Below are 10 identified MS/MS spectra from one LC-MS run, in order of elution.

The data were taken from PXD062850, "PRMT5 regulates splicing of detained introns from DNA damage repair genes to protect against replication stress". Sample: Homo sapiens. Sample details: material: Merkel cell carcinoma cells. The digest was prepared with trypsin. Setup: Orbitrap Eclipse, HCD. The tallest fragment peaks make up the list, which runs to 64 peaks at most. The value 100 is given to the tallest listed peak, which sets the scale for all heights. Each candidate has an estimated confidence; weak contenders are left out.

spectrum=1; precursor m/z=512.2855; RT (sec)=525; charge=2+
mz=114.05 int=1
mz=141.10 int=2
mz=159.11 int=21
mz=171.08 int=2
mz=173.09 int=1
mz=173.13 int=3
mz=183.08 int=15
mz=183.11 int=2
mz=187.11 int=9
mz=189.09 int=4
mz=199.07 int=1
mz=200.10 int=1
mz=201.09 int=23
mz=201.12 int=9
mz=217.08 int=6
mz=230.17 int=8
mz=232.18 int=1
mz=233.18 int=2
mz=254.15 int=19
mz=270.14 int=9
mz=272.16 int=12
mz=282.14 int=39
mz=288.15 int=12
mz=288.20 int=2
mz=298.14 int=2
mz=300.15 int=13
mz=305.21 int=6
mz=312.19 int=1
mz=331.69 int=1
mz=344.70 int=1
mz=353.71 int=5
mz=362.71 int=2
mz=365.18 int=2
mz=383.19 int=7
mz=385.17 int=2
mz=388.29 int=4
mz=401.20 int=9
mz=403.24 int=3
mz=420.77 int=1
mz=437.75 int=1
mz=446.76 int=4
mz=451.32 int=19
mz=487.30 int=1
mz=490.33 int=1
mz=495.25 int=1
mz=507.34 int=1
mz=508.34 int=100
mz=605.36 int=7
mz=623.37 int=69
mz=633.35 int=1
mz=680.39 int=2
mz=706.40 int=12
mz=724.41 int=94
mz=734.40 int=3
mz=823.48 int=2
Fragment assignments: y2 at 508.34, y4 at 724.41, y3 at 623.37, b3-H2O at 282.14, b2 at 201.09, internal-SV-CO at 159.11, y1 at 451.32, b2-H2O at 183.08, b3 at 300.15, y4-H2O at 706.40, internal-SVT at 288.15, a3 at 272.16, b4 at 401.20, internal-VT at 201.12, internal-SVT-H2O at 270.14, internal-SV at 187.11, y3-H2O at 605.36, b4-H2O at 383.19, internal-TD at 217.08, tag ion at 305.21, y4-H2O++ at 353.71, internal-TD-CO at 189.09, y6-H2O++ at 446.76, internal-VT-CO at 173.13, y5-H2O++ at 403.24, y4++ at 362.71, internal-VT-H2O at 183.11, y5 at 823.48, a2 at 173.09, b1 at 114.05, internal-TD-H2O at 199.07, y2-H2O at 490.33
What it could be:
- (ac)-ASVTDGK(tmtpro)	secure
Calculated mass: 1022.5569 Da
Neutral mass: 1022.556 Da
Order not shown by the fragments: none

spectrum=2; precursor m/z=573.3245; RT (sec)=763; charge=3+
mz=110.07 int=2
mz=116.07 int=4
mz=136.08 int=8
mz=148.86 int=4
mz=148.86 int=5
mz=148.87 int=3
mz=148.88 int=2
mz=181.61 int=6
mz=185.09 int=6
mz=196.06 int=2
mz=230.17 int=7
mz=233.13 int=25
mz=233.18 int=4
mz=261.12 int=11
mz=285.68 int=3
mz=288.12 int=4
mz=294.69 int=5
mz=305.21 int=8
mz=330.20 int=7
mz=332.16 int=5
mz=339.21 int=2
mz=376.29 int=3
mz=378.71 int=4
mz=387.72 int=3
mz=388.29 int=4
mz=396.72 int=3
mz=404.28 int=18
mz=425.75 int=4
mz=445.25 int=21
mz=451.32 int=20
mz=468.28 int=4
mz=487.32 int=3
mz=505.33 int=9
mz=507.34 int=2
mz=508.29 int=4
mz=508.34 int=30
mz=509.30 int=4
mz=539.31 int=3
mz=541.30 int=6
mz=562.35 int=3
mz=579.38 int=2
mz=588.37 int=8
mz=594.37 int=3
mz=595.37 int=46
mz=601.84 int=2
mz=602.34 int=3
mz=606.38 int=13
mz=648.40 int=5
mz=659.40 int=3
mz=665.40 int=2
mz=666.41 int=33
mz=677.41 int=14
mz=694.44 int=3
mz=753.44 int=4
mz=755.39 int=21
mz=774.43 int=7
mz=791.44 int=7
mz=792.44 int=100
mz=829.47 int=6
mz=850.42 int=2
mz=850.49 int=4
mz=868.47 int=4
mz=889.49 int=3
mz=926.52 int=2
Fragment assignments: b5 at 792.44, y3 at 595.37, y4 at 666.41, y2 at 508.34, internal-PY-CO at 233.13, y1 at 451.32, b1 at 404.28, b4 at 677.41, b3 at 606.38, internal-PY at 261.12, b2 at 505.33, immonium Y at 136.08, tag ion at 305.21, b3-H2O at 588.37, b5-H2O at 774.43, y5 at 829.47, y4-H2O at 648.40, internal-PYA at 332.16, internal-TAD at 288.12, b6 at 889.49, a1 at 376.29, b4-H2O at 659.40, b2-H2O at 487.32, y6 at 926.52
What it could be:
- (tmtpro)-VTTADPYASGK(tmtpro)	secure
Calculated mass: 1716.9543 Da
Neutral mass: 1716.952 Da
Order not shown by the fragments: none

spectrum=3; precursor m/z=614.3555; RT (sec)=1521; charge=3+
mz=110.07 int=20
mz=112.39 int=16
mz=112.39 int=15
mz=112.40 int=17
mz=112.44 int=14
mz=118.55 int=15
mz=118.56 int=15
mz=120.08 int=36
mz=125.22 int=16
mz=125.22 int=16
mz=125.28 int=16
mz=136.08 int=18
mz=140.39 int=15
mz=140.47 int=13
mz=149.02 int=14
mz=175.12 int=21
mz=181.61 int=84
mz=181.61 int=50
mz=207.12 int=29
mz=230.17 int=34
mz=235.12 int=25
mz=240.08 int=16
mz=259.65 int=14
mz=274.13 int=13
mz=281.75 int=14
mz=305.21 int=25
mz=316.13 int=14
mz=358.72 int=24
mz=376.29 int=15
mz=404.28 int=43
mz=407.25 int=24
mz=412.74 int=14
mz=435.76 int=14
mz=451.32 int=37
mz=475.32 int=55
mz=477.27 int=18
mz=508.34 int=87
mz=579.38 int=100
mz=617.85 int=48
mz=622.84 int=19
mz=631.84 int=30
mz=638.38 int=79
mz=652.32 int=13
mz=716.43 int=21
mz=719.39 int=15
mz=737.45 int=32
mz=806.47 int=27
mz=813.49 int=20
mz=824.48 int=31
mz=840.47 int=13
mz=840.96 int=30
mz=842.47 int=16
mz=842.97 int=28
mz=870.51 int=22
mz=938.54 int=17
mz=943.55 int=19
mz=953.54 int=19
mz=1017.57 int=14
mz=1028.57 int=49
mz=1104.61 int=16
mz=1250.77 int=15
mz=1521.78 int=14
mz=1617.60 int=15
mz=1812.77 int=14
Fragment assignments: y3 at 579.38, y2 at 508.34, b3 at 638.38, b2 at 475.32, b7 at 1028.57, b1 at 404.28, y1 at 451.32, immonium F at 120.08, b4 at 737.45, b5 at 824.48, b9++ at 631.84, internal-PH-CO at 207.12, b5-H2O at 806.47, internal-PH at 235.12, tag ion at 305.21, y4++ at 358.72, y5++ at 407.25, y6 at 870.51, y4 at 716.43, immonium H at 110.07, y5 at 813.49, b9-H2O++ at 622.84, b6-H2O at 953.54, immonium Y at 136.08, y8 at 1104.61, y11++ at 719.39, a1 at 376.29, y6++ at 435.76, y7 at 1017.57
What it could be:
- (tmtpro)-VAYVSFGPHAGK(tmtpro)	secure
Calculated mass: 1840.0492 Da
Neutral mass: 1840.045 Da
Order not shown by the fragments: none

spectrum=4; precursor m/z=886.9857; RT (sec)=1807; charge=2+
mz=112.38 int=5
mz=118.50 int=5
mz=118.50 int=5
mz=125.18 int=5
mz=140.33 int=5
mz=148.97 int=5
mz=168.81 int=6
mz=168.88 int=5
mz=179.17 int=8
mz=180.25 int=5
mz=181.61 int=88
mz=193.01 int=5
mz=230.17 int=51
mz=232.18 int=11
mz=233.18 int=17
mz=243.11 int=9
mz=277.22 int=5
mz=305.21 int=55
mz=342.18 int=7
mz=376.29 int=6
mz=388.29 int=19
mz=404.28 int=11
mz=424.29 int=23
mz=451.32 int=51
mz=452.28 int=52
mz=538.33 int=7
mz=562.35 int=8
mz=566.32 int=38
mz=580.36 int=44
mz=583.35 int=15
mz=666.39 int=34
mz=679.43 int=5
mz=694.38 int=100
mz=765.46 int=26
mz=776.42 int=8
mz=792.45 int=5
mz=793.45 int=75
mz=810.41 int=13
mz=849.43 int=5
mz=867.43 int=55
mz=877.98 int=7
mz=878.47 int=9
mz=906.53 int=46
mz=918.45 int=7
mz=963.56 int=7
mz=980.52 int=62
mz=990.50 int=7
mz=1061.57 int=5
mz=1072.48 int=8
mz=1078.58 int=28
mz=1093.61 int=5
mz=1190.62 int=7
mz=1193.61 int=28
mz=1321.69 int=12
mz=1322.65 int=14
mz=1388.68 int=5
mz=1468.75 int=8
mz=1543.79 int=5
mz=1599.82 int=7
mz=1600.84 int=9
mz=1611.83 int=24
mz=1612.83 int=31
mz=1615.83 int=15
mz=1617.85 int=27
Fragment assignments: b3 at 694.38, b4 at 793.45, y6 at 980.52, tag ion at 305.21, y5 at 867.43, b1 at 452.28, y1 at 451.32, b5 at 906.53, y2 at 580.36, b2 at 566.32, a3 at 666.39, b8 at 1193.61, b7 at 1078.58, a4 at 765.46, a1 at 424.29, b9 at 1322.65, y4 at 810.41, y9 at 1321.69, precursor-NH3++ at 878.47, internal-NQ at 243.11, y2-H2O at 562.35, b4-NH3 at 776.42, internal-NQV at 342.18, b6 at 963.56, a2 at 538.33, precursor-H2O++ at 877.98, y8-NH3 at 1190.62, y5-H2O at 849.43
What it could be:
- (tmtpro)-FNQVLGDDEK(tmtpro)	secure
Calculated mass: 1771.9602 Da
Neutral mass: 1771.957 Da
Order not shown by the fragments: none

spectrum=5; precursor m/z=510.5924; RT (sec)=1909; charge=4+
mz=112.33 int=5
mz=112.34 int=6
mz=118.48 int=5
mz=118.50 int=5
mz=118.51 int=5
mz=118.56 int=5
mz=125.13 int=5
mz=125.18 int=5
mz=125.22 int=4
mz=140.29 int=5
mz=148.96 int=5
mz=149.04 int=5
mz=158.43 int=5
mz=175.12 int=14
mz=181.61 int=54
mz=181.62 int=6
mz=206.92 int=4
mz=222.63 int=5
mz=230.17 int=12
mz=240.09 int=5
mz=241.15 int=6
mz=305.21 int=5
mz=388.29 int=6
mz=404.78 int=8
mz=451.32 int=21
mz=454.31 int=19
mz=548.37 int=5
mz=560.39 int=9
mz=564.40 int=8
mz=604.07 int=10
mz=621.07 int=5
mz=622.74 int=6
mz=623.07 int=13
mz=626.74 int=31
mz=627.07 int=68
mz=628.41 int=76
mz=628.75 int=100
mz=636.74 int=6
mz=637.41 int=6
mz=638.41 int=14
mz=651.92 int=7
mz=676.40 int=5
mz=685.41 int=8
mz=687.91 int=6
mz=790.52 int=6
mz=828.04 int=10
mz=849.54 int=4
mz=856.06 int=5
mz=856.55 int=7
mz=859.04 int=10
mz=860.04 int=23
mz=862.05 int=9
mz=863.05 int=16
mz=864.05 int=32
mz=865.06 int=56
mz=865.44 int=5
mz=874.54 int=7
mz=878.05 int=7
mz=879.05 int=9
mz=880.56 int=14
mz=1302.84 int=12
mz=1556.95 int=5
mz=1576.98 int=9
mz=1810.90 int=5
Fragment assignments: b3++ at 454.31, y1 at 175.12, y9 at 1302.84, b5++ at 560.39, b2++ at 404.78, y9++ at 651.92, tag ion at 305.21, y4 at 849.54
What it could be:
- (tmtpro)-K(tmtpro)AVLVALK(tmtpro)ER	probable
Calculated mass: 2038.3448 Da
Neutral mass: 2038.340 Da
Order not shown by the fragments: L4-V5, L7-E9

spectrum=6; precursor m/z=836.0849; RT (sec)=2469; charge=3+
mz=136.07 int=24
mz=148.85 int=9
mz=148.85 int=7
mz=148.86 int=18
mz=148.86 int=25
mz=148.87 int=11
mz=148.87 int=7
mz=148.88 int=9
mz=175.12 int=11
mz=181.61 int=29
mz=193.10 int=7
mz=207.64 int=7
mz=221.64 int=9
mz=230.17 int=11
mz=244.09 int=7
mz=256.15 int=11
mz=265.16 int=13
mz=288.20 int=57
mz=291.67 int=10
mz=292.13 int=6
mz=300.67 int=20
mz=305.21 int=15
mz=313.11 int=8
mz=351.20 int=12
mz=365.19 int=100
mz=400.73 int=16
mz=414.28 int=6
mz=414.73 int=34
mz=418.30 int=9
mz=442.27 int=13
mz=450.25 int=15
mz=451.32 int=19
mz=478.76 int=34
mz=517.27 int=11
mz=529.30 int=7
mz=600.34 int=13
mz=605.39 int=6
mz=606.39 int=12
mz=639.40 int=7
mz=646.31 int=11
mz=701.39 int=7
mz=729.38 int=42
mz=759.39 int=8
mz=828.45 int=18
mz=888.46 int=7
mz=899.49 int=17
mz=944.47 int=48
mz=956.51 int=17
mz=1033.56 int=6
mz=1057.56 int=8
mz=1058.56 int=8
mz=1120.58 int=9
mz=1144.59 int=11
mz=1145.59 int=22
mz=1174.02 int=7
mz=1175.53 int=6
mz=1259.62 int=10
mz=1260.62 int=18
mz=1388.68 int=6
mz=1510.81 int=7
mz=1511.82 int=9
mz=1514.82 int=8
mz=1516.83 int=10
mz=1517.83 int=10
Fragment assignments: b4++ at 365.19, y2 at 288.20, y8 at 944.47, b4 at 729.38, b5++ at 414.73, b7++ at 478.76, immonium Y at 136.07, b3++ at 300.67, b5 at 828.45, b7 at 956.51, b6 at 899.49, b6++ at 450.25, tag ion at 305.21, b1 at 442.27, b2++ at 265.16, b3 at 600.34, y10 at 1144.59, y5 at 646.31, y1 at 175.12, b2-H2O++ at 256.15, y4 at 517.27, b3-H2O++ at 291.67, y11 at 1259.62, b1++ at 221.64, y9 iso1 at 1058.56, y6 at 759.39, y9 at 1057.56, a4 at 701.39, b2 at 529.30, internal-QD at 244.09, internal-YQ at 292.13, a1 at 414.28
What it could be:
- (tmtpro)-HSAEVAGYQDSIGQLENDLR	secure
Calculated mass: 2505.2420 Da
Neutral mass: 2505.233 Da
Order not shown by the fragments: Y8-Q9, G13-Q14, N17-D18

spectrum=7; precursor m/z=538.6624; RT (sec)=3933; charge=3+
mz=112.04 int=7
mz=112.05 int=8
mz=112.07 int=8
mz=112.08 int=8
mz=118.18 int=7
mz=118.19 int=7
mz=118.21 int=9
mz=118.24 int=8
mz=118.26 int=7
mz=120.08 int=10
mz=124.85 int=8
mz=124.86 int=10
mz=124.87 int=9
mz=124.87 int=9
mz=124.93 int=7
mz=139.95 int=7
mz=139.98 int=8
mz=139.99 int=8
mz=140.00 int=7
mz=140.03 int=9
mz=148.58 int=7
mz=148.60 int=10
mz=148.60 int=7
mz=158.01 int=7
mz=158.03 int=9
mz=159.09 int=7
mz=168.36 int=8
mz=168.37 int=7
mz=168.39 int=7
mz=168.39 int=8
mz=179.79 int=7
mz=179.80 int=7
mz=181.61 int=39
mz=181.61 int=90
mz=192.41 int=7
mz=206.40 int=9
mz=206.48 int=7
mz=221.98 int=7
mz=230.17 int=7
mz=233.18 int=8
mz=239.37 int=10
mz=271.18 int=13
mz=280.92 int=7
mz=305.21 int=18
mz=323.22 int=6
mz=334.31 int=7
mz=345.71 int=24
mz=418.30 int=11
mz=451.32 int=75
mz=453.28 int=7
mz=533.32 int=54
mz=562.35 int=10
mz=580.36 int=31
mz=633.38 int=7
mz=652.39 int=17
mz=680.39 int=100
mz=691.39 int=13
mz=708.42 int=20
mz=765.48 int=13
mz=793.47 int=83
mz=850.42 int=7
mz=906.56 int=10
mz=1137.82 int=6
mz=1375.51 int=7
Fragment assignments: b3 at 680.39, b4 at 793.47, y1 at 451.32, b2 at 533.32, y2 at 580.36, y3-H2O++ at 345.71, y3 at 708.42, tag ion at 305.21, a3 at 652.39, a4 at 765.48, y3-NH3 at 691.39, b1 at 418.30, y2-H2O at 562.35, immonium F at 120.08, b5 at 906.56
What it could be:
- (tmtpro)-LDFLLQEK(tmtpro)	secure
Calculated mass: 1612.9685 Da
Neutral mass: 1612.965 Da
Order not shown by the fragments: none

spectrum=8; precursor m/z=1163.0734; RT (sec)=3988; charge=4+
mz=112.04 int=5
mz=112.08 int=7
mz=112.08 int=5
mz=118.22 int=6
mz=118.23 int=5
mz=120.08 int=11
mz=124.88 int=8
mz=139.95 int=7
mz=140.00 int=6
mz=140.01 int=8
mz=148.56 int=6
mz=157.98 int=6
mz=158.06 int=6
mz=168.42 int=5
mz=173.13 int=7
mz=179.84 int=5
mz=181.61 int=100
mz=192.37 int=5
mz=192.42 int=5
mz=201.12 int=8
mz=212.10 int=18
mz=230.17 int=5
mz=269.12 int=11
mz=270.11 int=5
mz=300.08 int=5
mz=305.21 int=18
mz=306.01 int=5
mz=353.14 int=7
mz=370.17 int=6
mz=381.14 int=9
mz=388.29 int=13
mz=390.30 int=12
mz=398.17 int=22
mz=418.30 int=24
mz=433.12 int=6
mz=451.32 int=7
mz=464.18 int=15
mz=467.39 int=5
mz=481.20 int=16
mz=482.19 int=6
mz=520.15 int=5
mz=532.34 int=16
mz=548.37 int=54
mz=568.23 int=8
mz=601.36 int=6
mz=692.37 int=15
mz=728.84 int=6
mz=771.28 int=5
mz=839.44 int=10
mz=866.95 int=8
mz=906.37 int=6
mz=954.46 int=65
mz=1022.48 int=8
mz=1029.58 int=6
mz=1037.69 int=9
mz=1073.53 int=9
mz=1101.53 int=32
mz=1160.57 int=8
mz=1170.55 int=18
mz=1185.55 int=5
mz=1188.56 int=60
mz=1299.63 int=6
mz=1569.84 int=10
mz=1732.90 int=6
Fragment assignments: b5 at 954.46, b7 at 1188.56, y2 at 548.37, b6 at 1101.53, b1 at 418.30, internal-PNGE at 398.17, tag ion at 305.21, b7-H2O at 1170.55, internal-PN at 212.10, b2 at 532.34, b3 at 692.37, a1 at 390.30, internal-PNG at 269.12, immonium F at 120.08, b4 at 839.44, y8 at 1569.84, y4 at 1037.69, a6 at 1073.53, a7 at 1160.57, internal-TV at 201.12, y9++ at 866.95, internal-TV-CO at 173.13, y1 at 451.32, internal-SDDD at 433.12, y9 at 1732.90, y12++ at 1029.58
What it could be:
- (tmtpro)-INC(cam)FDFSPNGETVISSSDDDSIVLYDC(cam)QEGK(tmtpro)PK(tmtpro)	probable
Calculated mass: 4648.2771 Da
Neutral mass: 4648.264 Da
Order not shown by the fragments: P8-S21, I22-L24, D26-E29, G30-K31

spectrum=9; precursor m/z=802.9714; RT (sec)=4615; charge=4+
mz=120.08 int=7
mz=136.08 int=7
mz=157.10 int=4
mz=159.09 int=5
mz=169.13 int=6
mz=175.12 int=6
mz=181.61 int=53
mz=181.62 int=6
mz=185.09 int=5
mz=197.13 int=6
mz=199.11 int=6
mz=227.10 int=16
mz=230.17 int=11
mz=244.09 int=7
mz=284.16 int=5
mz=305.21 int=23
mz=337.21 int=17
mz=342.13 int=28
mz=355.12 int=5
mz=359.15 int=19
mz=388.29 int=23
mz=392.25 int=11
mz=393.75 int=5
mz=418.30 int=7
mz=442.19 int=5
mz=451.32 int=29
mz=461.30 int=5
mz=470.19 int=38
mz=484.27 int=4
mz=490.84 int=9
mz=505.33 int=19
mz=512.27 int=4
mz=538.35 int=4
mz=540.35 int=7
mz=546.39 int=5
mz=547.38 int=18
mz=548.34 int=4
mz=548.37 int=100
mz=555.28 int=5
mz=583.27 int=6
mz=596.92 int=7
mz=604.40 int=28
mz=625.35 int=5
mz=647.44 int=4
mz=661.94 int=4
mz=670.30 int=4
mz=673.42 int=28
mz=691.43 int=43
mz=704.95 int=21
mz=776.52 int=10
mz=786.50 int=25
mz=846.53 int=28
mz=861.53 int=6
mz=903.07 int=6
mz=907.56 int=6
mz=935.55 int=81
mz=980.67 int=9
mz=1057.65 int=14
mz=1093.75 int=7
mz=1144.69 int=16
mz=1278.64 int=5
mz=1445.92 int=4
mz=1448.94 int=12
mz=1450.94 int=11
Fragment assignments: y2 at 548.37, b6 at 935.55, b4 at 691.43, internal-PEDQ at 470.19, y1 at 451.32, y10++ at 846.53, b4-H2O at 673.42, b3 at 604.40, internal-PED at 342.13, b5-H2O at 786.50, tag ion at 305.21, y7++ at 704.95, b2 at 505.33, y4++ at 547.38, internal-PE at 227.10, b1 at 392.25, y3++ at 490.84, y3 at 980.67, y5++ at 596.92, y4 at 1093.75, internal-DQ at 244.09, internal-PEDQI at 583.27, internal-PV-CO at 169.13, y11++ at 903.07, a6 at 907.56, internal-PE-CO at 199.11, internal-PV at 197.13, internal-SP at 185.09, internal-SPV at 284.16, internal-LK(tmtpro) at 546.39, internal-PVSEVL at 625.35, internal-PEDQIS at 670.30, internal-PVSEV at 512.27, internal-SP-CO at 157.10
What it could be:
- (tmtpro)-SIVSLMPEDQISPVSEVLK(tmtpro)PK(tmtpro)	secure
Calculated mass: 3207.8610 Da
Neutral mass: 3207.856 Da
Order not shown by the fragments: L5-M6, P7-Q10, S12-V14, S15-E16

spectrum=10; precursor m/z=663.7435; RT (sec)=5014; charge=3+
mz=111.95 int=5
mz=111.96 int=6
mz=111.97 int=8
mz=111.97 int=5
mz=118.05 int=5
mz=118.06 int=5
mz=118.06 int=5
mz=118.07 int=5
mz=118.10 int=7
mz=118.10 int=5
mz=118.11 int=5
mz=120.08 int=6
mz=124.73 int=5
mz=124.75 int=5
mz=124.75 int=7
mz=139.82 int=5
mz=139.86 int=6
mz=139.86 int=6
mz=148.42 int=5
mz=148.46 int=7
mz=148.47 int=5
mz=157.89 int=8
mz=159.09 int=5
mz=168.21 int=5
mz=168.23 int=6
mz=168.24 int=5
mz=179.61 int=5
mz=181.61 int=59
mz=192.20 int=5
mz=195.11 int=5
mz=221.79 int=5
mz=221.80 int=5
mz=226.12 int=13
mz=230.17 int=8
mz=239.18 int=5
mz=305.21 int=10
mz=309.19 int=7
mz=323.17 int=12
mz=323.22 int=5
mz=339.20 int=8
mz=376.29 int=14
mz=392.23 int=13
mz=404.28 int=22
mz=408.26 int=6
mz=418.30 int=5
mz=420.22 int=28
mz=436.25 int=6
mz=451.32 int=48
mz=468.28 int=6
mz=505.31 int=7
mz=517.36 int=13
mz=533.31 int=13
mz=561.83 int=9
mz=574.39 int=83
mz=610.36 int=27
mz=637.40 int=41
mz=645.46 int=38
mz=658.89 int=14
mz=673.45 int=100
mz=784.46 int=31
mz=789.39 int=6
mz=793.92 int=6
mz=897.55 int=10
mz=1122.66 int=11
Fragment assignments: b4 at 673.45, b3 at 574.39, y1 at 451.32, y2 at 637.40, a4 at 645.46, y3 at 784.46, internal-PPPQ at 420.22, y7++ at 610.36, b1 at 404.28, y8++ at 658.89, a1 at 376.29, b2 at 517.36, internal-PQ at 226.12, internal-PPPQI at 533.31, internal-PPQ at 323.17, y6 at 1122.66, y4 at 897.55, tag ion at 305.21, y6++ at 561.83, internal-PQI at 339.20, internal-PPQI at 436.25, immonium F at 120.08, internal-PP at 195.11, immonium W at 159.09
What it could be:
- (tmtpro)-VLGVPPPQIFWK(tmtpro)	secure
Calculated mass: 1988.2108 Da
Neutral mass: 1988.209 Da
Order not shown by the fragments: P7-Q8